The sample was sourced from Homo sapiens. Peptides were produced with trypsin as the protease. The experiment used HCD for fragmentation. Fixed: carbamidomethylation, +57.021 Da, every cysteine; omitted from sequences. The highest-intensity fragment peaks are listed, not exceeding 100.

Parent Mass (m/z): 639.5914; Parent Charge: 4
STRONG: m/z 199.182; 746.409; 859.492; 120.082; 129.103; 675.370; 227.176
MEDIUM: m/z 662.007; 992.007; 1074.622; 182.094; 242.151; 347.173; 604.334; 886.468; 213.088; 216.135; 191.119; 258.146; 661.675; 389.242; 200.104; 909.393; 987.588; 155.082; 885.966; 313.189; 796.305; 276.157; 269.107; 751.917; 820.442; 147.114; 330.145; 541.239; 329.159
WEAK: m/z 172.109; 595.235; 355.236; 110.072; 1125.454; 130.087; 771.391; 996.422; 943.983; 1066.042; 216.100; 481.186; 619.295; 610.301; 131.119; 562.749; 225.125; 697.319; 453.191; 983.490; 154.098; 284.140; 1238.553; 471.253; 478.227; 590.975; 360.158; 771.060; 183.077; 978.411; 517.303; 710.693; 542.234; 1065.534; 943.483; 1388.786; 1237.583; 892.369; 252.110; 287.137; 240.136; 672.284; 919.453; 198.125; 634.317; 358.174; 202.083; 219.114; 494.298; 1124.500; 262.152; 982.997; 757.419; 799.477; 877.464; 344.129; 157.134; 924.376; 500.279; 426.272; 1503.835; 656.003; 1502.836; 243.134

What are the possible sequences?
1. ILQAFPDMHNSNISKILGSRWK | 0.90

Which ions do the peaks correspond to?
immonium H at 110.072, immonium F at 120.082, y1-NH3+ at 130.087, y1+ at 147.114, a2+ at 199.182, b2+ at 227.176, b3+ at 355.236, b4+ at 426.272, y8++ at 494.298, y15+++ at 590.975, b11-NH3++ at 619.295, y17+++ at 661.675, y17+++ isotope at 662.007, y18+++ at 710.693, y6+ at 746.409, y13++ at 751.917, y14++ at 820.442, y7+ at 859.492, y15-NH3++ at 877.464, y15++ at 885.966, y15++ isotope at 886.468, y16++ at 943.483, y16++ isotope at 943.983, y17-H2O++ at 982.997, y17-NH3++ at 983.490, y8+ at 987.588, y17++ at 992.007, y18++ at 1065.534, y18++ isotope at 1066.042, y9+ at 1074.622, b11-NH3+ at 1237.583, y12+ at 1388.786, y13+ at 1502.836, y13+ isotope at 1503.835

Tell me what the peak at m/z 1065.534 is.
Identity of m/z 1065.534: y18++ - the last 18 residues (FPDMHNSNISKILGSRWK), charge 2+.

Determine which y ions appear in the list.
y1, y6, y7, y8, y9, y12, y13, y14, y15, y16, y17 and y18.

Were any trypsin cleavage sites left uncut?
Uncut after K15 and R20; total 2.